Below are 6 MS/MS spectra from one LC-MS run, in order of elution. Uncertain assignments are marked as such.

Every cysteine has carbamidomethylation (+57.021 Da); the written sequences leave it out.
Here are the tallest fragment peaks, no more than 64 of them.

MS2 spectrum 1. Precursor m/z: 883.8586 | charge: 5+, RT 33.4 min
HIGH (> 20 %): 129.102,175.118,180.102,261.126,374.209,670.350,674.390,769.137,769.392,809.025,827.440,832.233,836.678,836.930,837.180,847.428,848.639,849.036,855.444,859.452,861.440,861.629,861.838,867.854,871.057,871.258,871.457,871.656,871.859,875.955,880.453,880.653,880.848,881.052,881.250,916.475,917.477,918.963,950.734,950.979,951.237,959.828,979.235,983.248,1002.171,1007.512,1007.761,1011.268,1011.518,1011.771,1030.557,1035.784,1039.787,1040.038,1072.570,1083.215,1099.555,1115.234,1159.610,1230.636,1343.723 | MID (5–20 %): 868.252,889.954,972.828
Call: LM(ox)LLEKDVNPGGKEETPGQRPAVTETHQLAELNEKKNER, fairly confident
Theoretical neutral mass: 4414.2551 Da
Precursor error: +0.3 ppm
Residues whose order the peaks leave open: L1-M2, L4-D7, V8-N9, P10-K13, E14-P21, A22-E25, T26-Q28, N33-E34, K35-E38
Fragment matches: 175.12 -> y1, 674.39 -> y5, 917.48 -> y7, 1030.56 -> y8, 1159.61 -> y9, 1230.64 -> y10, 1343.72 -> y11, 855.44 -> y14++, 1002.17 -> y26+++, 1115.23 -> y30+++, 261.13 -> b2, 374.21 -> b3, 859.45 -> b7, 1072.57 -> b9, 769.39 -> b21+++, 1011.52 -> y17-NH3++, 871.06 -> p-CH4SO^5, 880.45 -> p-NH3^5, 871.26 -> p-CH4SO^5 M+1, 871.46 -> p-CH4SO^5 M+2, 871.66 -> p-CH4SO^5 M+3, 880.65 -> p-NH3^5 M+1, 880.85 -> p-NH3^5 M+2, 881.05 -> p-NH3^5 M+3

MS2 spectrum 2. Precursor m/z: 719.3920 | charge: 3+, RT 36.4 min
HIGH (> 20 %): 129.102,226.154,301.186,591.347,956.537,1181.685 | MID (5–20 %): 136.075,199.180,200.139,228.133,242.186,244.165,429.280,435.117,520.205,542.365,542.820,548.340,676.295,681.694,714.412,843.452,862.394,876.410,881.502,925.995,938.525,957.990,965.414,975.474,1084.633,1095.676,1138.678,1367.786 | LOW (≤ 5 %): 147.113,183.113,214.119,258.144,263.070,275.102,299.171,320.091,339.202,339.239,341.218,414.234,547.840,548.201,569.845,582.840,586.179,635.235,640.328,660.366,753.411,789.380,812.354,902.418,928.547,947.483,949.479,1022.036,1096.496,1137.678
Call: IKGDM(ox)DISVPKLEGDLKGPK, confident
Theoretical neutral mass: 2155.1559 Da
Precursor error: -0.8 ppm
Residues whose order the peaks leave open: G3-D4, M5-D6, G14-D15
Fragment matches: 147.11 -> y1, 244.17 -> y2, 301.19 -> y3, 429.28 -> y4, 542.37 -> y5, 714.41 -> y7, 843.45 -> y8, 956.54 -> y9, 1084.63 -> y10, 542.82 -> y10++, 1181.69 -> y11, 591.35 -> y11++, 1367.79 -> y13, 957.99 -> y18++, 1022.04 -> y19++, 681.69 -> y19+++, 242.19 -> b2, 414.23 -> b4, 676.30 -> b6, 789.38 -> b7, 876.41 -> b8, 975.47 -> b9, 129.10 -> y1-H2O, 226.15 -> y2-H2O, 938.53 -> y9-H2O, 926.00 -> y18-CH4SO++, 949.48 -> y18-NH3++, 947.48 -> a9, 263.07 -> internal-DM(ox), 320.09 -> internal-GDM(ox), 339.24 -> internal-PKL, 435.12 -> internal-GDM(ox)D, 640.33 -> internal-PKLEGD

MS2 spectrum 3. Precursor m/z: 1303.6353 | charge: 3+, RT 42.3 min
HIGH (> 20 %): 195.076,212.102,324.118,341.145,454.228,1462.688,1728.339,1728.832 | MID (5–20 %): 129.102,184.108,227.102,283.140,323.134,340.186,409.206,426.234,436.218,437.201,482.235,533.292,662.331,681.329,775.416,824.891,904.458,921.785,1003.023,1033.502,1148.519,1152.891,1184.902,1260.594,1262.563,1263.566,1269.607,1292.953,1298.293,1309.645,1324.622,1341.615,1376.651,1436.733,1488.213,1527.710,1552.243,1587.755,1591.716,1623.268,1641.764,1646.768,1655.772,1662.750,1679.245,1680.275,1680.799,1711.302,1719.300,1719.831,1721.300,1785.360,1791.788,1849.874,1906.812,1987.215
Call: NPELPNAAQAQKEEQLKIDEAESLNDEELEEKEK, fairly confident
Theoretical neutral mass: 3907.8811 Da
Precursor error: +0.8 ppm
Residues whose order the peaks leave open: N1-P2, P5-Q15, L16-I18, S23-L24, E31-K34
Fragment matches: 533.29 -> y4, 662.33 -> y5, 775.42 -> y6, 904.46 -> y7, 1033.50 -> y8, 1148.52 -> y9, 1262.56 -> y10, 1462.69 -> y12, 1591.72 -> y13, 1662.75 -> y14, 1791.79 -> y15, 1906.81 -> y16, 1728.34 -> y30++, 212.10 -> b2, 341.15 -> b3, 454.23 -> b4, 824.89 -> b15++, 129.10 -> y1-H2O, 1719.30 -> y30-H2O++, 1719.83 -> y30-NH3++, 195.08 -> b2-NH3, 323.13 -> b3-H2O, 324.12 -> b3-NH3, 436.22 -> b4-H2O, 437.20 -> b4-NH3, 1680.28 -> b30-NH3++, 184.11 -> a2, 426.23 -> a4, 227.10 -> internal-PE, 283.14 -> internal-PNA, 340.19 -> internal-PEL, 482.24 -> internal-PNAAQ, 1263.57 -> y10 M+1, 1728.83 -> y30++ M+1

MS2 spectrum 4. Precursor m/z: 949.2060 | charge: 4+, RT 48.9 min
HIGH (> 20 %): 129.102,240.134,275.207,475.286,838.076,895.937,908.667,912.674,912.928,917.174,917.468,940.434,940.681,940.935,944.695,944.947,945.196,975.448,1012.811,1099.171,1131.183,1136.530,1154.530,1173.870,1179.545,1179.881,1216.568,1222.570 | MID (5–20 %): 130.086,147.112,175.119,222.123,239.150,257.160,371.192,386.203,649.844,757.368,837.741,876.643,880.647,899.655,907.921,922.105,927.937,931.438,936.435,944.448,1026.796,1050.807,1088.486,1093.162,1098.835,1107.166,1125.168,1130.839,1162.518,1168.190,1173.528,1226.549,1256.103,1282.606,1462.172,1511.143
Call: KQELEEICHDLEARVEEEEERCQHLQAEKK via the M+1 peak, fairly confident
Theoretical neutral mass: 3791.7843 Da
Residues whose order the peaks leave open: K1-Q2, C8-D10, L11-Q26, A27-E28
Fragment matches: 147.11 -> y1, 275.21 -> y2, 475.29 -> y4, 1256.10 -> y20++, 837.74 -> y20+++, 1462.17 -> y23++, 1012.81 -> y24+++, 1098.84 -> y26+++, 1136.53 -> y27+++, 1179.55 -> y28+++, 257.16 -> b2, 386.20 -> b3, 757.37 -> b6, 1173.53 -> b28+++, 129.10 -> y1-H2O, 130.09 -> y1-NH3, 239.15 -> b2-H2O, 240.13 -> b2-NH3, 944.45 -> p-H2O++++, 944.70 -> p-NH3++++, 371.19 -> internal-QEL, 838.08 -> y20+++ M+1, 944.95 -> p-NH3++++ M+1, 945.20 -> p-NH3++++ M+2, 1099.17 -> y26+++ M+1, 1173.87 -> b28+++ M+1, 1179.88 -> y28+++ M+1

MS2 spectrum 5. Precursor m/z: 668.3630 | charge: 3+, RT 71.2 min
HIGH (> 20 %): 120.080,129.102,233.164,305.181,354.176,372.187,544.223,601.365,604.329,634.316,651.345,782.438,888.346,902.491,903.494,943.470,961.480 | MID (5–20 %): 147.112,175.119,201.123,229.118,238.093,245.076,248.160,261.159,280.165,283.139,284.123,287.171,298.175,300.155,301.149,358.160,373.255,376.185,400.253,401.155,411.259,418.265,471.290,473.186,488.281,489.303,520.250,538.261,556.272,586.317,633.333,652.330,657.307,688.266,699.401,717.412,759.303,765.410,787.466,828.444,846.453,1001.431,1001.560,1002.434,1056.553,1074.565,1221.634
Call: (carb)-EKAPSIIFIDELDAIGTK, confident
Theoretical neutral mass: 2002.0623 Da
Precursor error: +2.4 ppm
Residues whose order the peaks leave open: E1-K2, P4-S5
Fragment matches: 147.11 -> y1, 248.16 -> y2, 305.18 -> y3, 418.27 -> y4, 489.30 -> y5, 604.33 -> y6, 717.41 -> y7, 846.45 -> y8, 961.48 -> y9, 1074.57 -> y10, 1221.63 -> y11, 301.15 -> b2, 372.19 -> b3, 556.27 -> b5, 782.44 -> b7, 129.10 -> y1-H2O, 287.17 -> y3-H2O, 400.25 -> y4-H2O, 201.12 -> y4-NH3++, 471.29 -> y5-H2O, 586.32 -> y6-H2O, 699.40 -> y7-H2O, 828.44 -> y8-H2O, 943.47 -> y9-H2O, 1056.55 -> y10-H2O, 283.14 -> b2-H2O, 284.12 -> b2-NH3, 354.18 -> b3-H2O, 538.26 -> b5-H2O, 651.35 -> b6-H2O, 652.33 -> b6-NH3, 765.41 -> b7-NH3, 229.12 -> internal-ID, 233.16 -> internal-IF-CO, 245.08 -> internal-DE, 261.16 -> internal-IF, 280.17 -> internal-PSI-H2O, 298.18 -> internal-PSI, 300.16 -> internal-LDA, 358.16 -> internal-IDE, 376.19 -> internal-FID, 411.26 -> internal-PSII, 473.19 -> internal-DELD, 120.08 -> Imm-F

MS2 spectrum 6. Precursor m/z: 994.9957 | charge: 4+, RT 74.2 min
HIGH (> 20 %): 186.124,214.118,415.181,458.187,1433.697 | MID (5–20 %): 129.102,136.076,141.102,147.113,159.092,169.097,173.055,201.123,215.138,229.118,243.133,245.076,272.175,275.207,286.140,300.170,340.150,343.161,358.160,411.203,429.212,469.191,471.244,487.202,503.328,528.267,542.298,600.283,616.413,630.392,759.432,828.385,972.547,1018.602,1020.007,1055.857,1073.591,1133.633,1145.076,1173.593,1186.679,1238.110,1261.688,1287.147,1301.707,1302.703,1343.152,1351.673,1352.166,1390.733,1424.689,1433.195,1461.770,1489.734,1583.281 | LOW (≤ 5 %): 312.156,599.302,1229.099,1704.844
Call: NVEDIELWLYEVEGHLASDDYGKDLTNVQ(deam)NLQKK, leaning or NVEDIELWLYEVEGHLASDDYGKDLTN(deam)VQNLQKK, doubtful or NVEDIELWLYEVEGHLASDDYGKDLTNVQN(deam)LQKK, doubtful or NVEDIELWLYEVEGHLASDDYGKDLTNVQNLQ(deam)KK, doubtful
Same sequence; the site is what is uncertain.
Fragment matches (first sequence): 147.11 -> y1, 275.21 -> y2, 630.39 -> y5, 759.43 -> y6, 972.55 -> y8, 1073.59 -> y9, 1186.68 -> y10, 1301.71 -> y11, 1287.15 -> y23++, 1351.67 -> y24++, 1433.20 -> y25++, 1489.73 -> y26++, 214.12 -> b2, 343.16 -> b3, 458.19 -> b4, 129.10 -> y1-H2O, 1229.10 -> y22-NH3++, 1343.15 -> y24-NH3++, 1424.69 -> y25-NH3++, 186.12 -> a2, 286.14 -> internal-VEG, 340.15 -> internal-EDI-H2O, 358.16 -> internal-EDI, 411.20 -> internal-ELW-H2O, 415.18 -> internal-EVEG, 429.21 -> internal-ELW, 471.24 -> internal-DIEL, 487.20 -> internal-EDIE, 542.30 -> internal-IELW, 136.08 -> Imm-Y, 159.09 -> Imm-W, 1302.70 -> y11 M+1, 1352.17 -> y24++ M+1, 1433.70 -> y25++ M+1

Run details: The sample originates from Homo sapiens. Recorded for this sample: clinical group: histologically normal; time: fetal; material: testis; extract: basic reversed-phase peptide fractionation; method: basic reversed-phase fractionation, LTQ Orbitrap Elite; fraction: 08. Digested with trypsin. Fragmentation method: HCD.